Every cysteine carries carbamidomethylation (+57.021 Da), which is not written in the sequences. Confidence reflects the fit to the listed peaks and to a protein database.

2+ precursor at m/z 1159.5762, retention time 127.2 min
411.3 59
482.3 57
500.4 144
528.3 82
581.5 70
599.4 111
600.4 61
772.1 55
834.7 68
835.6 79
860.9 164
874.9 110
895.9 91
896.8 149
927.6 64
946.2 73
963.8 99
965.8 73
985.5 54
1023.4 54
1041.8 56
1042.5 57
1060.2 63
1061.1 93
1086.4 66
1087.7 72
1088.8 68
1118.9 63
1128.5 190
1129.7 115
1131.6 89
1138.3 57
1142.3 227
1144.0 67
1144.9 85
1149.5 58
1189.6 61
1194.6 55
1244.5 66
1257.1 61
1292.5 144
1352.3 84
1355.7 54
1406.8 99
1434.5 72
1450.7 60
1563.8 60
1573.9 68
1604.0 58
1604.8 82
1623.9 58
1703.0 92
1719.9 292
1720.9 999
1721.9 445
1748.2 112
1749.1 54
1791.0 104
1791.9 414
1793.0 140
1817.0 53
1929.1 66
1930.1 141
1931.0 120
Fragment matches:
ion	m/z
y_7	834.7
y_8	963.8
y_9	1149.5
y_11	1406.8
y_14	1719.9
y_14++	860.9
y_15	1791.0
b_5	528.3
b_6	599.4
b_10	1041.8
b_12	1355.7
b_15	1703.0
b_17	1929.1
y_9-H2O	1131.6
y_13-H2O	1604.8
b_4-H2O	411.3
b_6-H2O	581.5
a_5	500.4
Assignment: VVTEVAPTDEQWEAM[Oxidation]LLGWK, 0.99
Elemental formula: C105H160N24O33S
Calculated monoisotopic mass: 2317.1300 Da
Backbone bonds with an ion: 9 of 19
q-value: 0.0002
Source protein: Bifunctional purine biosynthesis protein PurH (purH, A6QFT1)
Residues: 369-388
Taxon: Staphylococcus aureus
Order not fixed by the main ion series: V1-V5, P7-D9, A14-M15, G18-K20

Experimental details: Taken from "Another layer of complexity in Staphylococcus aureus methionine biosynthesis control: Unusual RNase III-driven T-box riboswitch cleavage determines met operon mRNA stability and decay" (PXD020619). Organism: Staphylococcus aureus subsp. aureus str. Newman. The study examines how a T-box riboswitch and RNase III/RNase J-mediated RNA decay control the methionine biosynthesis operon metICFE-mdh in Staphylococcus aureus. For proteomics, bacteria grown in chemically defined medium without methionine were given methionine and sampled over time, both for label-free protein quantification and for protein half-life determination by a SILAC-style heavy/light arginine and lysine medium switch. Sample details: strain: Newman; material: cells; medium: chemically defined medium without methionine; treatment: methionine addition after methionine deprivation; dose: 10 mM methionine; time: 60 min after methionine addition; method: Orbitrap Elite, label-free. Proteolysis was carried out with trypsin. Spectra were acquired by CID fragmentation. Expect fragment mass errors of up to 0.5 m/z.